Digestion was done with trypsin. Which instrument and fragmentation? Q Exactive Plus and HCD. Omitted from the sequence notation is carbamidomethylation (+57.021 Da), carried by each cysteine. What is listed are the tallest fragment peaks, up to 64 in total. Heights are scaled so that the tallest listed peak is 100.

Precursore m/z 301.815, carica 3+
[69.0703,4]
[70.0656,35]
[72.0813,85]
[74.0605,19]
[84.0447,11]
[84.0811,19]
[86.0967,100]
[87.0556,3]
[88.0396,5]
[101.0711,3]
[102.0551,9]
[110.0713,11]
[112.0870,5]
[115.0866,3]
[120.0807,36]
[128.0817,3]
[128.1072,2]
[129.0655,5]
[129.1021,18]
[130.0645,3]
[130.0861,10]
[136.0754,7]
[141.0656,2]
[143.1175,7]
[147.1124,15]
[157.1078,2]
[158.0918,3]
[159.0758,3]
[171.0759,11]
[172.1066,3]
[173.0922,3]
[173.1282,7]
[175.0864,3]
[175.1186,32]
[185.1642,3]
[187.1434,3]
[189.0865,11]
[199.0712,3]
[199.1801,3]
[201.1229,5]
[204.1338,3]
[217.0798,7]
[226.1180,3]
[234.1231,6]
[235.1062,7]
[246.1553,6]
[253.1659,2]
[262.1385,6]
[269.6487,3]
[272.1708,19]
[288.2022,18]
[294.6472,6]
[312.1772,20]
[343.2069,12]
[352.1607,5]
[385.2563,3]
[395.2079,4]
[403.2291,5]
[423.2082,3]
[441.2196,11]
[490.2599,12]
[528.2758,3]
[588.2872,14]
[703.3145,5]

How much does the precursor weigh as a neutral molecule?
902.423 Da; that is (m/z − 1.00728) times 3.

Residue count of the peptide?
Residues: 7.

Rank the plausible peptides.
VTDFEHR (confidence 99%)

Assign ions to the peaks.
{"72.0813": "imm. V", "120.0807": "imm. F", "175.1186": "y1", "312.1772": "y2", "74.0605": "imm. T", "588.2872": "y4", "110.0713": "imm. H", "441.2196": "y3", "84.0447": "imm. E-H2O", "102.0551": "imm. E", "173.1282": "a2", "294.6472": "y4++", "703.3145": "y5", "112.0870": "imm. R-NH3", "88.0396": "imm. D", "201.1229": "b2", "352.1607": "y5++", "158.0918": "y1-NH3", "423.2082": "y3-H2O", "157.1078": "y1-H2O"}

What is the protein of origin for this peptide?
ATP-dependent 6-phosphofructokinase, platelet type (Pfkp, Q9WUA3), residues 737 to 743.